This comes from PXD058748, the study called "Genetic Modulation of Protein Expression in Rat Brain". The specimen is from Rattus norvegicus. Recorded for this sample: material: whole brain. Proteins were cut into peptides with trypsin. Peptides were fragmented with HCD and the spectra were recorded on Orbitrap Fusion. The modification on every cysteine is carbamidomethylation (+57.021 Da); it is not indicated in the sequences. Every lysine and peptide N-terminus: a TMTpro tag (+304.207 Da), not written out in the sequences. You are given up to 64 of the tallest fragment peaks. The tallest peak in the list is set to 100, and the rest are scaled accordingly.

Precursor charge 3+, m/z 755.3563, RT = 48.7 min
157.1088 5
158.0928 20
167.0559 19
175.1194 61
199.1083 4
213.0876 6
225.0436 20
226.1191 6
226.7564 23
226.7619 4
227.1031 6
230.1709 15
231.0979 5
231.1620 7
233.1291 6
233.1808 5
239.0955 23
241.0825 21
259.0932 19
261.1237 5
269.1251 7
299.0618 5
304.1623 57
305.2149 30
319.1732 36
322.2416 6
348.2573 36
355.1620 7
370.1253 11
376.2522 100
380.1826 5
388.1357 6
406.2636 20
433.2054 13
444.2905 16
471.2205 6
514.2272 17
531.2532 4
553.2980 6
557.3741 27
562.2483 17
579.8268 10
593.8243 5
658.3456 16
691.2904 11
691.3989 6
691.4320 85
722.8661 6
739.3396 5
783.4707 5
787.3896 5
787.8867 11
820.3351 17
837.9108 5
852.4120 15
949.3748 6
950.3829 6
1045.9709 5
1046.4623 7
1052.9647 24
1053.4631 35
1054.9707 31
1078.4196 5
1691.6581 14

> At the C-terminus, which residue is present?
Arginine, i.e. R.

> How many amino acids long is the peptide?
It contains 15 residues.

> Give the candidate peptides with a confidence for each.
1. RLPEQEEEEEEEEER (prob. 0.99)

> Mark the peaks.
mz,ion
175.1194,y1
304.1623,y2
433.2054,y3
562.2483,y4
691.2904,y5
820.3351,y6
949.3748,y7
1078.4196,y8
231.1620,b1 2+
593.8243,b7 2+
658.3456,b8 2+
722.8661,b9 2+
787.3896,b10 2+
157.1088,y1-H2O
158.0928,y1-NH3
557.3741,b2-NH3
783.4707,b4-NH3
355.1620,int(PEQ)
370.1253,int(EEE-H2O)
388.1357,int(EEE)
305.2149,tag ion
950.3829,y7 isotope

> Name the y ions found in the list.
y1, y2, y3, y4, y5, y6, y7 and y8.

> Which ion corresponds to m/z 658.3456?
m/z 658.3456 is b8 2+: the first 8 residues (RLPEQEEE), charge 2+.

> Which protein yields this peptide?
Protein phosphatase 1F (Ppm1f, Q9WVR7), residues 96 to 110.